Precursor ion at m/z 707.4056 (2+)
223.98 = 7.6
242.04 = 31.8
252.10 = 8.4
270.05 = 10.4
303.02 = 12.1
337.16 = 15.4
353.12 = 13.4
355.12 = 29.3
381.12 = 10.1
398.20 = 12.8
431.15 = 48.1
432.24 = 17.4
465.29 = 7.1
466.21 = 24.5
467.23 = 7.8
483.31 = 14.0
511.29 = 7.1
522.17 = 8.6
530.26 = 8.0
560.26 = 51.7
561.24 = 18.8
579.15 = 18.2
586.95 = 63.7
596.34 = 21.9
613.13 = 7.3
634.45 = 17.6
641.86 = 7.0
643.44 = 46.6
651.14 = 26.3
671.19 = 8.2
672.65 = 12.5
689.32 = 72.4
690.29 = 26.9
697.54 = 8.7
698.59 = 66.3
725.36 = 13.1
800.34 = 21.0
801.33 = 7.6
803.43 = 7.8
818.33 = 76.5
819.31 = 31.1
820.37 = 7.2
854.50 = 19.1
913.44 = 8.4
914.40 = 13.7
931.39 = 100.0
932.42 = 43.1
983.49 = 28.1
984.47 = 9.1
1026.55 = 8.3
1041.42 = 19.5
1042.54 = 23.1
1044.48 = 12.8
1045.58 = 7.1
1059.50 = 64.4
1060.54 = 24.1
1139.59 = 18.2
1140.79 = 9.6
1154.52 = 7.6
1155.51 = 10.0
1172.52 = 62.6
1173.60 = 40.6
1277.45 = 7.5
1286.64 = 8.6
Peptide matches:
- LKLQLEEERQK (confidence 0.99)
PTMs: none | Calculated mass: 1412.7987 Da | Mass error: -1.5 ppm | Share of listed intensity explained: 79% | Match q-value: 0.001 | Protein match: Leucine-rich repeat flightless-interacting protein 2 (Lrrfip2, Q91WK0) | Residues: 281-291 | Species: Mus musculus | Precursor neutral mass: 1412.797 Da | Stretches of unproven order: L1-K2
Explained peaks:
ion	m/z
b2-H2O	223.98
b2	242.04
b3-H2O	337.16
b3	355.12
y3	431.15
y3 isotope	432.24
b4-H2O	465.29
b4-NH3	466.21
b4-NH3 isotope	467.23
b4	483.31
y8++	530.26
y4	560.26
y4 isotope	561.24
y9++	586.95
b5	596.34
b10++	634.45
y10-H2O++	641.86
y5	689.32
y5 isotope	690.29
prec-H2O++	698.59
b6	725.36
y6-H2O	800.34
y6	818.33
y6 isotope	819.31
b7	854.50
y7-H2O	913.44
y7-NH3	914.40
y7	931.39
y7 isotope	932.42
b8	983.49
b8 isotope	984.47
y8-H2O	1041.42
y8	1059.50
y8 isotope	1060.54
b9	1139.59
y9-H2O	1154.52
y9-NH3	1155.51
y9	1172.52
y9 isotope	1173.60

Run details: This sample is of Mus musculus origin. Conditions of this sample: strain: Neuro2A; material: cells; extract: anti-FLAG immunoprecipitate, SDS-PAGE gel. The enzyme used for digestion was trypsin. The peptides were measured on LTQ Orbitrap. MS2 resolution: low (0.5 m/z tolerance).